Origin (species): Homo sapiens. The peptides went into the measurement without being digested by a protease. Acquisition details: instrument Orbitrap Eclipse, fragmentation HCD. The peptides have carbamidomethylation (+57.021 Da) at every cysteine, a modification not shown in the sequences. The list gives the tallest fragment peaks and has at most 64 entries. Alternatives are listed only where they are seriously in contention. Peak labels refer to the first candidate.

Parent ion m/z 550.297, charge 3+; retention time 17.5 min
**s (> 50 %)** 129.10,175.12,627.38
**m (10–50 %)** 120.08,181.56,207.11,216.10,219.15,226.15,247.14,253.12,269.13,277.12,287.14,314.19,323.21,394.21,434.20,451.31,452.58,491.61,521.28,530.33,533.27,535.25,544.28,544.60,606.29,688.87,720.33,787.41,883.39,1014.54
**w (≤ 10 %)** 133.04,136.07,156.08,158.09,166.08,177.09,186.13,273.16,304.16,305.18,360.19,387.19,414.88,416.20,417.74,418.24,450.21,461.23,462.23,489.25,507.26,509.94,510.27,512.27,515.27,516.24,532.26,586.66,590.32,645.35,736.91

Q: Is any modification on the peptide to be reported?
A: No modification to report.

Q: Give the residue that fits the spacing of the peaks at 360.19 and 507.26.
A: Observed difference: 147.07. Matching residue: phenylalanine (F). Residue mass: 147.07.

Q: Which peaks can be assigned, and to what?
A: 177.09 [y2], 305.18 [y3], 530.33 [y5], 627.38 [y6], 314.19 [y6 2+], 787.41 [y7], 394.21 [y7 2+], 1014.54 [y10], 645.35 [y12 2+], 688.87 [y13 2+], 273.16 [b3], 360.19 [b4], 507.26 [b5], 736.91 [b14 2+], 489.25 [b5-H2O], 323.21 [int(PPK)], 120.08 [imm F], 133.04 [imm C(cam)]

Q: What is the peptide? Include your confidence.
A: SGKSFKAGVCPPKKSA
Estimated confidence: very strong